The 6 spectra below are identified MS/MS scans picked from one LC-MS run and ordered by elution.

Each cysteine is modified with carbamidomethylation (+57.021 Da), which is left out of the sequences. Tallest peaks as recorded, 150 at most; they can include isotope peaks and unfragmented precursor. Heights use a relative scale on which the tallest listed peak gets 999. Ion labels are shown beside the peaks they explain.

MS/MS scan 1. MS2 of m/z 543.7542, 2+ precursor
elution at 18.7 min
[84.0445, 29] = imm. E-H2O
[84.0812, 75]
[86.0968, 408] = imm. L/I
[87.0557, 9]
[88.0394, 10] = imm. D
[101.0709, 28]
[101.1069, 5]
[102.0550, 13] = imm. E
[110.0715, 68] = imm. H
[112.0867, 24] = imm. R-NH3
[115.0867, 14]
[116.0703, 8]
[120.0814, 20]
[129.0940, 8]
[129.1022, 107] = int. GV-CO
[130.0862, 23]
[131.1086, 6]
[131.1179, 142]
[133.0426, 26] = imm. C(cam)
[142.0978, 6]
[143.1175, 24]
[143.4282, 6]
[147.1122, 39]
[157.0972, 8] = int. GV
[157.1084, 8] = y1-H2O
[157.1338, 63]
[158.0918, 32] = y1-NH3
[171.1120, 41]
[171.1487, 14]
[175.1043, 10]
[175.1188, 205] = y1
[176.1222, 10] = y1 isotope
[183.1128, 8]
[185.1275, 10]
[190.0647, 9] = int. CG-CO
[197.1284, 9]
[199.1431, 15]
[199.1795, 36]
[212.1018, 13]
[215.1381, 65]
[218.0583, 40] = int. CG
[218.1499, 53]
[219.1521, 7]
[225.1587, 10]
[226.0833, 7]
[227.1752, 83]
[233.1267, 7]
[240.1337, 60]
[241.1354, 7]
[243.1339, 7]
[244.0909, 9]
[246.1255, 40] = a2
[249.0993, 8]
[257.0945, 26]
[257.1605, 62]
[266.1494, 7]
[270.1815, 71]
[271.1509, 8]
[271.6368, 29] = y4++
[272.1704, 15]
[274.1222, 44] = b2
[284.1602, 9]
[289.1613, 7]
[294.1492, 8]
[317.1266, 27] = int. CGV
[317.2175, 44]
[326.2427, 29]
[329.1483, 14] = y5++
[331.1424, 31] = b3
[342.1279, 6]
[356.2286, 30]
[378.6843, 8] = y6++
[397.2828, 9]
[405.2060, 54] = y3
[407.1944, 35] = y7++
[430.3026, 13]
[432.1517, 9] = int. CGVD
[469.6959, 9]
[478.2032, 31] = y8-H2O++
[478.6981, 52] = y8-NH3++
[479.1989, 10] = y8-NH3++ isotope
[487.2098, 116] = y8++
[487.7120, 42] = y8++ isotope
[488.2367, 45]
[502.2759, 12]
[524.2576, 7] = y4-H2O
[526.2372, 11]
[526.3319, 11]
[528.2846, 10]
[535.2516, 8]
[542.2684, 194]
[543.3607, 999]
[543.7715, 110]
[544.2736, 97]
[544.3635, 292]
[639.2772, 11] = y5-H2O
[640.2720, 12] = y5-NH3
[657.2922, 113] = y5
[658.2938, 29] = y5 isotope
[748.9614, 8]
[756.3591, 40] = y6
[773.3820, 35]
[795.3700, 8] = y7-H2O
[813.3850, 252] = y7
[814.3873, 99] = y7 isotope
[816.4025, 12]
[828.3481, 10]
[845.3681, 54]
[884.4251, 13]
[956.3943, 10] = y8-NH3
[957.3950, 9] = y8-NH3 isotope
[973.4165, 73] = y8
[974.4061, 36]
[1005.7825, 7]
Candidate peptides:
  LCGVDHTER - 99%
Monoisotopic mass: 1085.4924 Da; Precursor mass error: +1.3 ppm; Bonds covered: 7 of 8; Precursor neutral mass: 1085.494 Da; Residues the ladder does not order: T7-E8

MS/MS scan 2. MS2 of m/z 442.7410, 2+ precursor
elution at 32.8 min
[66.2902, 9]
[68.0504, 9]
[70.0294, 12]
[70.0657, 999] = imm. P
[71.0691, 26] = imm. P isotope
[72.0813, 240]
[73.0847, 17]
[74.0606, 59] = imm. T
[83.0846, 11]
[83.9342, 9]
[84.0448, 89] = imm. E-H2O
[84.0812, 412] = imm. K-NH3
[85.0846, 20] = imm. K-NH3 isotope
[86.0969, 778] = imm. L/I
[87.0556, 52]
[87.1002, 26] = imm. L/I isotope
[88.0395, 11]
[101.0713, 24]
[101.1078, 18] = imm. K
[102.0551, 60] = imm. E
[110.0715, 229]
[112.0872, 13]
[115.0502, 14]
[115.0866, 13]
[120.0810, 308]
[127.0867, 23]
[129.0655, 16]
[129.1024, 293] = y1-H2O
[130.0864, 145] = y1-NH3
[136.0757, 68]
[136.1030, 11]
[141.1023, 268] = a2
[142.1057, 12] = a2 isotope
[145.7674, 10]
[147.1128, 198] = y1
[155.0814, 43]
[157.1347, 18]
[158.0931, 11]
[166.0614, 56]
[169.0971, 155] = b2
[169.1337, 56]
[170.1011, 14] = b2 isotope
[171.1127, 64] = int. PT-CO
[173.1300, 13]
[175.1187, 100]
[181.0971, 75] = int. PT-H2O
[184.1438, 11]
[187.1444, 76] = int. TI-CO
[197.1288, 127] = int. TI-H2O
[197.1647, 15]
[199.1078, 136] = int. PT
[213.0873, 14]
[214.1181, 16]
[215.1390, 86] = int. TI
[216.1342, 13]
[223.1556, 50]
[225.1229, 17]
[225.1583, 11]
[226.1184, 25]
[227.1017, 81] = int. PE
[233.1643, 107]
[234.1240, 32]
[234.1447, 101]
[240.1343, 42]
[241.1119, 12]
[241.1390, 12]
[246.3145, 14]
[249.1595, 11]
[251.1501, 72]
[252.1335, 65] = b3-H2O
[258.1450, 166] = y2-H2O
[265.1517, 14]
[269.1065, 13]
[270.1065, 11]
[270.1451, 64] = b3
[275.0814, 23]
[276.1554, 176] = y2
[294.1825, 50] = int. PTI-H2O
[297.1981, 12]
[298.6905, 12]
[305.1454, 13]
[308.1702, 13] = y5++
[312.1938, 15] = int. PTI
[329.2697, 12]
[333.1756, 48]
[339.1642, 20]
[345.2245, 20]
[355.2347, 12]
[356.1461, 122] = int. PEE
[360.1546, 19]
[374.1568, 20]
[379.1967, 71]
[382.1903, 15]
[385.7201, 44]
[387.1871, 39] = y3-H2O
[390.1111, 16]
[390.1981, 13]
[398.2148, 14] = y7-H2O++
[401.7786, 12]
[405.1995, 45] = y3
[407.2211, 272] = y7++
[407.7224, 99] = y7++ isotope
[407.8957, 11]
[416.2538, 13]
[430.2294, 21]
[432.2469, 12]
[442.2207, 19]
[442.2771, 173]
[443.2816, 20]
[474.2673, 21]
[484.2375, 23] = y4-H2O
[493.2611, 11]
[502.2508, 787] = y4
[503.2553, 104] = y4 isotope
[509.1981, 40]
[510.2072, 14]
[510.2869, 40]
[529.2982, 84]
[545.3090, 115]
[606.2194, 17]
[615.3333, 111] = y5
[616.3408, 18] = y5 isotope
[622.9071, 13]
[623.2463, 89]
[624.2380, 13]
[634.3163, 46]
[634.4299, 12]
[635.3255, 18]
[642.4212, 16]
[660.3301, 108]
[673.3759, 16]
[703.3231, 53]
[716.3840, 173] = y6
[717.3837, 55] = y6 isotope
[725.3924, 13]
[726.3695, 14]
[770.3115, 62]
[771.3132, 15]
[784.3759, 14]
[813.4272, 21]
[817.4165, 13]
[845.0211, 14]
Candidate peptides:
  APTIPEEK - 99%
Monoisotopic mass: 883.4651 Da; Precursor mass error: +2.7 ppm; Bonds covered: 7 of 7; Precursor neutral mass: 883.467 Da; Residues the ladder does not order: none

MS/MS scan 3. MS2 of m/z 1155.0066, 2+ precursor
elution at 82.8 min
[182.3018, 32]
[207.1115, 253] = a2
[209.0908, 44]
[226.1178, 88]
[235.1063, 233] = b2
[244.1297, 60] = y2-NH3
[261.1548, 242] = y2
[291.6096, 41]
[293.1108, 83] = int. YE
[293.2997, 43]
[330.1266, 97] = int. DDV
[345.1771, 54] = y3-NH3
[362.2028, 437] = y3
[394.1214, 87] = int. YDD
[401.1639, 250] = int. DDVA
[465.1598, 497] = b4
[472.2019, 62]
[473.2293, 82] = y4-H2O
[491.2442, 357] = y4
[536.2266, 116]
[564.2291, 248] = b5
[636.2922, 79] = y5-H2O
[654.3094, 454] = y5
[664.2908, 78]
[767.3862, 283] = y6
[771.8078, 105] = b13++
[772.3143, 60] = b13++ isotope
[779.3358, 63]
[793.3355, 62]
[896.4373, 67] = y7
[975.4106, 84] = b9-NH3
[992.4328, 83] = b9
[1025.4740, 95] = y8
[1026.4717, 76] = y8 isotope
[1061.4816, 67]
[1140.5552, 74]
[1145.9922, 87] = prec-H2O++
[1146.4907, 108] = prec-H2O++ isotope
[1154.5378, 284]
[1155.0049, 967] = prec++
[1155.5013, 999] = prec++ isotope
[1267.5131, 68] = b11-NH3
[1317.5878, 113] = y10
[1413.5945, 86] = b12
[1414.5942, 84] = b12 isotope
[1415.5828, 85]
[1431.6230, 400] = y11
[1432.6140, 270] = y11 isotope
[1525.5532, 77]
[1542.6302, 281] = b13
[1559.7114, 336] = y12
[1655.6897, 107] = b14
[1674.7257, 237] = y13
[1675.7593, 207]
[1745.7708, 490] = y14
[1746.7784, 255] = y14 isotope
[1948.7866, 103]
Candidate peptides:
  AYDDVADKNYEEELYETNK - 99%
Monoisotopic mass: 2308.0019 Da; Precursor mass error: -1.4 ppm; Bonds covered: 14 of 18; Precursor neutral mass: 2307.999 Da; Residues the ladder does not order: A1-Y2, Y10-E11, N18-K19

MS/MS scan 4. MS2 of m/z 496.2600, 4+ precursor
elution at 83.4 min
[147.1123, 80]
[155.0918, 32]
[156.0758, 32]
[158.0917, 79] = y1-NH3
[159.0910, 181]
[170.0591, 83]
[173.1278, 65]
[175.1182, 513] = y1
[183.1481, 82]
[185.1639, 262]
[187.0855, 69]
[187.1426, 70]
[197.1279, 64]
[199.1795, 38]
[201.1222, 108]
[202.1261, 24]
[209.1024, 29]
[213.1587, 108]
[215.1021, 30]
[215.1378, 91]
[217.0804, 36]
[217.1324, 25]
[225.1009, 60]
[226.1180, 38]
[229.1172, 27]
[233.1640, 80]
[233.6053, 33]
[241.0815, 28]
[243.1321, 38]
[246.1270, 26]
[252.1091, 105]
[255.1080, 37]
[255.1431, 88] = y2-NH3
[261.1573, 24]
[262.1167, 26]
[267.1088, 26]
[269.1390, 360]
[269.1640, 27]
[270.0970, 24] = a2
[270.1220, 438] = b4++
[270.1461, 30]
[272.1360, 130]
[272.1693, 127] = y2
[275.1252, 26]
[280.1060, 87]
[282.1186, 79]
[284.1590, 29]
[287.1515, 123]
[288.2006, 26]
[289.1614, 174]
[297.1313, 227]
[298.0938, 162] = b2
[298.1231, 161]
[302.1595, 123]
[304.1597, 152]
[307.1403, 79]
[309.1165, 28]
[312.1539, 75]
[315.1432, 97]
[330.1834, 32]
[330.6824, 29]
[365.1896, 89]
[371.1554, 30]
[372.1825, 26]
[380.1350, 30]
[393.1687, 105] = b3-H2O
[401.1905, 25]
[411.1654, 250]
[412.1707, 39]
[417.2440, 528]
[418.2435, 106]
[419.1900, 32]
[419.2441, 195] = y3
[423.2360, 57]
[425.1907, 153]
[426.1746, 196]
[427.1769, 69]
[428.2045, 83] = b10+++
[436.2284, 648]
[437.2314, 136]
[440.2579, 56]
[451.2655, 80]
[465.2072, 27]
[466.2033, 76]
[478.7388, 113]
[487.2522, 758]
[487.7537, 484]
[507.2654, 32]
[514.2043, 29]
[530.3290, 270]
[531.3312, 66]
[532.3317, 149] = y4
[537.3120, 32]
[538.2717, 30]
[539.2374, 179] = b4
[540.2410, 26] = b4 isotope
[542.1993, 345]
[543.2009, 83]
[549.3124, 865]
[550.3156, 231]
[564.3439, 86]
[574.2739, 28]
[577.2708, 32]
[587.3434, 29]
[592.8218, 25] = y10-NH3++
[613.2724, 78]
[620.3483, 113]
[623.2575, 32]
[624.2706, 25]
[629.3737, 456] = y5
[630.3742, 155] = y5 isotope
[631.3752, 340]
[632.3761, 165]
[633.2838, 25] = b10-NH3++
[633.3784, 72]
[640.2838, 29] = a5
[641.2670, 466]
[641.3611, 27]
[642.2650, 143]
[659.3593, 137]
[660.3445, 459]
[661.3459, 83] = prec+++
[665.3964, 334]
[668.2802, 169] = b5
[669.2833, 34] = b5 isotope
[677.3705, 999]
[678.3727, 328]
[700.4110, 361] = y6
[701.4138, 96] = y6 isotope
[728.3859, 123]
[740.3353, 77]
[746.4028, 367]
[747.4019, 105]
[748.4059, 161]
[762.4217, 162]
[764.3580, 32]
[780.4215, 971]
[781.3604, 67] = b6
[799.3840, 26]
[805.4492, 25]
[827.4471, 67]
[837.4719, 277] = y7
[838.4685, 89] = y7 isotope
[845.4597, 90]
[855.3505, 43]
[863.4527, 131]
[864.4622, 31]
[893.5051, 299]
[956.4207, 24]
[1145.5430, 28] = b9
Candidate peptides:
  HCIQELLNHHAPLFPR - 99%
Monoisotopic mass: 1981.0105 Da; Precursor mass error: +0.2 ppm; Bonds covered: 11 of 15; Precursor neutral mass: 1981.011 Da; Residues the ladder does not order: H1-C2, I3-Q4, L7-H9
Another precursor seems to contribute: VLDTLYLR (2+), giving 213.1587: b2, 288.2006: y2, 451.2655: y3, 564.3439: y4, 665.3964: y5, 780.4215: y6, 893.5051: y7

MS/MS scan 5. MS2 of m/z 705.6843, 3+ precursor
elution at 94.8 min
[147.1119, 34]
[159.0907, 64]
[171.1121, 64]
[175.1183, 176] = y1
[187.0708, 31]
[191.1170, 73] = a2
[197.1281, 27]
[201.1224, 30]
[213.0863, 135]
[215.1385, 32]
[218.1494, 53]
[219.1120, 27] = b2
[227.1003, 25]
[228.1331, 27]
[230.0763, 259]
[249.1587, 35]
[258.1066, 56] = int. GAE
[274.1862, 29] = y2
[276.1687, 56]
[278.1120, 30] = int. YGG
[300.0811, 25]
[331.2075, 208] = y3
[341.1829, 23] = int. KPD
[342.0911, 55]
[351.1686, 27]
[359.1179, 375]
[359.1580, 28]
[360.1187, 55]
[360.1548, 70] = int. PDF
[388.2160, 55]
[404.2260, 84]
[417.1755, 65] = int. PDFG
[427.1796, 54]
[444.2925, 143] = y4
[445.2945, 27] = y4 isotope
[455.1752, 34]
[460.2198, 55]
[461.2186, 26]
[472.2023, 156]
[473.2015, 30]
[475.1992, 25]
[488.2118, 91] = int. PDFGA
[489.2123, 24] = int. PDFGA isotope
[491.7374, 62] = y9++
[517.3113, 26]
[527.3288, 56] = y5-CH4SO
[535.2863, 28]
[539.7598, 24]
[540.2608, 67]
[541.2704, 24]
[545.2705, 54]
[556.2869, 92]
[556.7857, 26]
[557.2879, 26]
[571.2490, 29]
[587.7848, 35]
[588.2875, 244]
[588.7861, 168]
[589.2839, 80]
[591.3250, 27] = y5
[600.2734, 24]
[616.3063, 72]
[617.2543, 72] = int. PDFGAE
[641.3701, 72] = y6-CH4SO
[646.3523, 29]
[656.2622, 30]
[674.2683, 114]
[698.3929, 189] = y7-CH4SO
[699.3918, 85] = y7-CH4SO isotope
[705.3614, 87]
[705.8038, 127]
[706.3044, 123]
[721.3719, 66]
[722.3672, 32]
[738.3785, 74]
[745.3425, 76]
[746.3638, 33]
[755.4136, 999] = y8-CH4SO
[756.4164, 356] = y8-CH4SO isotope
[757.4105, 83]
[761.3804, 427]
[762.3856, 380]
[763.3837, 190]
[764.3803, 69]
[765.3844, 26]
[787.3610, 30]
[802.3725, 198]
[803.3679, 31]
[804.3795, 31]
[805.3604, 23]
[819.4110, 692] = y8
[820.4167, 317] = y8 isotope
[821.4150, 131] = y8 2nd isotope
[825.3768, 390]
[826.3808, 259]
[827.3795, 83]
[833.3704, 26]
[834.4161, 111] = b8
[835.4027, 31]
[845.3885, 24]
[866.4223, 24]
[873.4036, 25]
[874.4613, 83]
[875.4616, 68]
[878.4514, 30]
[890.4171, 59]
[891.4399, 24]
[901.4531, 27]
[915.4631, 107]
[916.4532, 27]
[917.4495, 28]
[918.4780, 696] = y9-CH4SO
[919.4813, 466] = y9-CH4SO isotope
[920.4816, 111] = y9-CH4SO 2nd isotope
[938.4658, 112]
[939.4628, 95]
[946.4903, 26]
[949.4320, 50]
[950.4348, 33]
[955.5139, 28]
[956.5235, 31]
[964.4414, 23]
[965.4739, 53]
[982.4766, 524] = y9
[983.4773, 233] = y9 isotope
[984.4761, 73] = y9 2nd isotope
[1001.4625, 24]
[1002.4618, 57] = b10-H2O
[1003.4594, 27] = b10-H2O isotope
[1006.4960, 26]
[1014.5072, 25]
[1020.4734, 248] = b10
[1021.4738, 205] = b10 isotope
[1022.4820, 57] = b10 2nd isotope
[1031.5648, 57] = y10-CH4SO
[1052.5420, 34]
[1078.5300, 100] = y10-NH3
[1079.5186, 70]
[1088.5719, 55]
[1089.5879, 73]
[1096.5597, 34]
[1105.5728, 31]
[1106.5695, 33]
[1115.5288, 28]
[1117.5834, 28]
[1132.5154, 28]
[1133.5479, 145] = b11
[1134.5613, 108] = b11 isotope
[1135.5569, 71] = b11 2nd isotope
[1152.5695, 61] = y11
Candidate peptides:
  AFKPDFGAEGLYGGNM[+15.9949]LGVR - 99%
Monoisotopic mass: 2114.0255 Da; Precursor mass error: +2.6 ppm; Bonds covered: 11 of 19; Precursor neutral mass: 2114.031 Da; Residues the ladder does not order: A1-F2, K3-A8, G13-N15

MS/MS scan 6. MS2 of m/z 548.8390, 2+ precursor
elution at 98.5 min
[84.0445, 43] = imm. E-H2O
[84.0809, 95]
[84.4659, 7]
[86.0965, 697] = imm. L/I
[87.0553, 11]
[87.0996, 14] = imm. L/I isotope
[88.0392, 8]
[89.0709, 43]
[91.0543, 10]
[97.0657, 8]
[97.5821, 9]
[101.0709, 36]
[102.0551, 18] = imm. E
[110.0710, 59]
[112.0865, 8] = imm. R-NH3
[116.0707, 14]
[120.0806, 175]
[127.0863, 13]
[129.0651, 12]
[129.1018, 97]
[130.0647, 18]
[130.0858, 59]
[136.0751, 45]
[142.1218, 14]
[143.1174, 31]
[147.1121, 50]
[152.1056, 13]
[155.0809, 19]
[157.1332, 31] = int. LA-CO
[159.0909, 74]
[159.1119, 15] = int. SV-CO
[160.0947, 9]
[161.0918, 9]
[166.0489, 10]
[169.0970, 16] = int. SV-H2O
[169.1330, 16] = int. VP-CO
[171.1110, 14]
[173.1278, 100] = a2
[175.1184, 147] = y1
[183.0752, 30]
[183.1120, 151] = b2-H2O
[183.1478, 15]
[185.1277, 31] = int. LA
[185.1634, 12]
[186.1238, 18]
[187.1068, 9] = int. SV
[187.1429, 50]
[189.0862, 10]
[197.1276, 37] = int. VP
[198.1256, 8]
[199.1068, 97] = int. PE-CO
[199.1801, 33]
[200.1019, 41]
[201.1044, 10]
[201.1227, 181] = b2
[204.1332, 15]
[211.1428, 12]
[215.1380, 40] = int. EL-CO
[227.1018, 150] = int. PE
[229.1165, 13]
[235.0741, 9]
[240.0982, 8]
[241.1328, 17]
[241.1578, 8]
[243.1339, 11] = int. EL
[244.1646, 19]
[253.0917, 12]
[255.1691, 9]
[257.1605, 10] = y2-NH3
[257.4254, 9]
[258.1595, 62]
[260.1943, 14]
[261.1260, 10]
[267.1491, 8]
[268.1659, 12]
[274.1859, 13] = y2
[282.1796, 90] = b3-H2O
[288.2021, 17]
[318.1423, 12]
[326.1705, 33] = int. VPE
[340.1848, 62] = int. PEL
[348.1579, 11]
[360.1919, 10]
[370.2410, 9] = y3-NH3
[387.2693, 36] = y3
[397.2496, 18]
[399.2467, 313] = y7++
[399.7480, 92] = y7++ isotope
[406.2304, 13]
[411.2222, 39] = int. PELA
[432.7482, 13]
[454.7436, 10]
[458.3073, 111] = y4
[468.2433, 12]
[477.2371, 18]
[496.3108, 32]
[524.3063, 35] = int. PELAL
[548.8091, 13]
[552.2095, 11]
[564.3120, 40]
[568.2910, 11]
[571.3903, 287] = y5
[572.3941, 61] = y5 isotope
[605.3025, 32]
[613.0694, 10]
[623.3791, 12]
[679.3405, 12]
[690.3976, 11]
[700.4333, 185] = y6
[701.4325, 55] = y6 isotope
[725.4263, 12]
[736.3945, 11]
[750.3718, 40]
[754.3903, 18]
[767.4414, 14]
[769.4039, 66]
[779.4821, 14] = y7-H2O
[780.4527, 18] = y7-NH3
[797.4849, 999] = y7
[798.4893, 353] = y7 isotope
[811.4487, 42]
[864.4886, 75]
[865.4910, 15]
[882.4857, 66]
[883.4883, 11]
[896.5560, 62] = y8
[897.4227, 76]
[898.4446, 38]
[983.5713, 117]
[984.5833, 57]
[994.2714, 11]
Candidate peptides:
  ISVPELALVR - 99%
Monoisotopic mass: 1095.6652 Da; Precursor mass error: -1.6 ppm; Bonds covered: 8 of 9; Precursor neutral mass: 1095.663 Da; Residues the ladder does not order: I1-S2

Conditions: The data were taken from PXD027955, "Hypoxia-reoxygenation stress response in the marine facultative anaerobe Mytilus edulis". Species of origin: Mytilus edulis. Experimental condition: material: digestive gland mitochondria; extract: phosphoprotein enrichment; treatment: normoxic control. Digestion of the proteins employed trypsin. The instrument in this experiment was Q Exactive.